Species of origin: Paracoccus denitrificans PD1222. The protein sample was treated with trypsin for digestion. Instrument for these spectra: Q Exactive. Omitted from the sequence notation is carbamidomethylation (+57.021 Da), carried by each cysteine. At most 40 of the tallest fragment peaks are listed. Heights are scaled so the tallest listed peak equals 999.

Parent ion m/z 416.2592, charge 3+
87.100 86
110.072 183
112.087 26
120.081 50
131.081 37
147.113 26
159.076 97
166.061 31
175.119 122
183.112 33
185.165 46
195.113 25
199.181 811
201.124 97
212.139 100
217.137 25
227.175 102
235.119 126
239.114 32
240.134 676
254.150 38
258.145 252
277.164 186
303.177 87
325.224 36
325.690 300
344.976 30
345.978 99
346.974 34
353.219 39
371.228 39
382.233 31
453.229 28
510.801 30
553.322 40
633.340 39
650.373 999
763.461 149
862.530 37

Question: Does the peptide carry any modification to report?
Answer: No modifications to list.

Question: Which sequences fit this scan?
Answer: LIGTVLPHLAGR (0.99)

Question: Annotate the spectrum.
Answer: [(650.373, "y6"), (199.181, "a2"), (240.134, "internal GTV-H2O"), (325.690, "y6++"), (258.145, "internal GTV"), (277.164, "y5++"), (110.072, "imm. H"), (763.461, "y7"), (235.119, "internal PH"), (175.119, "y1"), (227.175, "b2"), (159.076, "internal GT"), (201.124, "internal TV"), (303.177, "y3"), (553.322, "y5"), (633.340, "y6-NH3"), (371.228, "internal IGTV"), (862.530, "y8"), (131.081, "internal GT-CO"), (183.112, "internal TV-H2O"), (382.233, "y7++"), (510.801, "y10++"), (112.087, "imm. R-NH3")]

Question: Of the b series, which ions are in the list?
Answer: b2.